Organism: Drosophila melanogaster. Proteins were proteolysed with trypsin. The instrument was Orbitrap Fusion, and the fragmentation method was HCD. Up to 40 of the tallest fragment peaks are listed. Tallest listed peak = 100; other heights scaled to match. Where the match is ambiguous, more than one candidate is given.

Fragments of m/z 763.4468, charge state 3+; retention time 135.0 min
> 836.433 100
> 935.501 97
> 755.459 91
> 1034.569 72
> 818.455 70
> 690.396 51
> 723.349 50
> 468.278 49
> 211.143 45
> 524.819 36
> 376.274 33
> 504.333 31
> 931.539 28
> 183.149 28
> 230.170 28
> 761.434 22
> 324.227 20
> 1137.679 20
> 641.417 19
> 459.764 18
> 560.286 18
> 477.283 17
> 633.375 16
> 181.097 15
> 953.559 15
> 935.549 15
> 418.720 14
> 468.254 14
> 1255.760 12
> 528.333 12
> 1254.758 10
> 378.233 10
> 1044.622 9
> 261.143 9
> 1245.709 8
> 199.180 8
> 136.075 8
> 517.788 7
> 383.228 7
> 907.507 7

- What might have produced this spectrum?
  (tmt)-ENSYLVVPLILGAGEQK(tmt)
Certainty: 0.99

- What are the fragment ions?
  y1 at 376.27, y2 at 504.33, y3 at 633.38, y4 at 690.40, y5 at 761.43, y6 at 818.46, y7 at 931.54, y8 at 1044.62, y10 at 1254.76, b3 at 560.29, b4 at 723.35, b5 at 836.43, b6 at 935.50, b7 at 1034.57, a6 at 907.51, internal PL-CO at 183.15, internal PL at 211.14, internal PLI at 324.23, Y immonium at 136.08, intact tag at 230.17, y10 M+1 at 1255.76